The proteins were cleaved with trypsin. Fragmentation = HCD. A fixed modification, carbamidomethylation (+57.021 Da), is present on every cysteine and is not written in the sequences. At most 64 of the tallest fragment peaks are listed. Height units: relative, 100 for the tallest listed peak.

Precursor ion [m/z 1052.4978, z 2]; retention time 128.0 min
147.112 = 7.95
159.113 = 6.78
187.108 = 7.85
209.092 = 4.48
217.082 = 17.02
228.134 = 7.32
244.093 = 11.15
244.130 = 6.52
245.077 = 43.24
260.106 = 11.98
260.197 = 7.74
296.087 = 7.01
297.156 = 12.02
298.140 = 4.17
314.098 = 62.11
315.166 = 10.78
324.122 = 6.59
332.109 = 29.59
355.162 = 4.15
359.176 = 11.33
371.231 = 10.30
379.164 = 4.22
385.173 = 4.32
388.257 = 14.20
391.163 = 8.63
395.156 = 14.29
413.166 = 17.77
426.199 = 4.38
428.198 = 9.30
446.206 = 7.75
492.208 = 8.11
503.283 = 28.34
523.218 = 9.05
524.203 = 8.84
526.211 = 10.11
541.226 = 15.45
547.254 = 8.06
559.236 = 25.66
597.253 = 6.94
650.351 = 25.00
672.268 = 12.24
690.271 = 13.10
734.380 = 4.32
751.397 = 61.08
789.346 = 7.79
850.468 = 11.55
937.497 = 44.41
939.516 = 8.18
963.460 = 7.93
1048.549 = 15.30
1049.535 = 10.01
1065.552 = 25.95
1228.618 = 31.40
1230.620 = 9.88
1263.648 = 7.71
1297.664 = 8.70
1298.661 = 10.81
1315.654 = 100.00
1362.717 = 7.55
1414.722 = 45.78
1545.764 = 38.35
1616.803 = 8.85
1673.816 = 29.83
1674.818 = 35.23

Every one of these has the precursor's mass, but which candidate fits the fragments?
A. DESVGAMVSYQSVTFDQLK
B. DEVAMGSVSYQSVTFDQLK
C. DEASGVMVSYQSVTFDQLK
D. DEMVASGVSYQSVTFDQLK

A
The counts of b and y ions that match are 20 for A, 15 for B, 17 for C and 15 for D.

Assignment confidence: very strong
Peak annotations: 147.112 y1 | 159.113 int SV-CO | 187.108 int SV | 217.082 a2 | 228.134 int VGA | 244.093 int DQ | 244.130 int SVG | 245.077 b2 | 260.106 int GAM | 260.197 y2 | 297.156 int QSV-H2O | 314.098 b3-H2O | 315.166 int QSV | 332.109 b3 | 359.176 int VGAM | 371.231 y3-NH3 | 379.164 int SYQ | 388.257 y3 | 391.163 int FDQ | 413.166 b4-H2O | 492.208 int TFDQ | 503.283 y4 | 541.226 b6-H2O | 559.236 b6 | 650.351 y5 | 672.268 b7-H2O | 690.271 b7 | 734.380 y6-NH3 | 751.397 y6 | 789.346 b8 | 850.468 y7 | 937.497 y8 | 1065.552 y9 | 1228.618 y10 | 1315.654 y11 | 1414.722 y12 | 1545.764 y13 | 1616.803 y14 | 1673.816 y15 | 1674.818 y15+i